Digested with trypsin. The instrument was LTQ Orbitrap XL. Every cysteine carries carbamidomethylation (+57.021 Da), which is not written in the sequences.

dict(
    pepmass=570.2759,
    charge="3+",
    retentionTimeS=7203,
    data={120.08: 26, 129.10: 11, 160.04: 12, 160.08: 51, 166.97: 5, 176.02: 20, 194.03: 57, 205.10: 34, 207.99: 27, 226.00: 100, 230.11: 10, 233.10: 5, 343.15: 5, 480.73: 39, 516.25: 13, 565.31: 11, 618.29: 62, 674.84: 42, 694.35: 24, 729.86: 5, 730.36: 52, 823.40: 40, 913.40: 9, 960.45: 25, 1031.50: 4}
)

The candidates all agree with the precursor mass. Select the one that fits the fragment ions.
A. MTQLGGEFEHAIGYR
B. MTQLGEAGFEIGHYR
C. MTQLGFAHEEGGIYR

Final answer: C, MTQLGFAHEEGGIYR. Series b and y, matched ions: 3 for A, 3 for B and 10 for C.

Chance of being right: 99%
Identified fragments: imm(F) at 120.08, a2 at 205.10, TQ internal at 230.11, b2 at 233.10, b3-18 at 343.15, y8(2+) at 480.73, y9(2+) at 516.25, y5 at 565.31, y11(2+) at 618.29, y12(2+) at 674.84, y6 at 694.35, y13-18(2+) at 729.86, y13-17(2+) at 730.36, y7 at 823.40, y8 at 960.45, y9 at 1031.50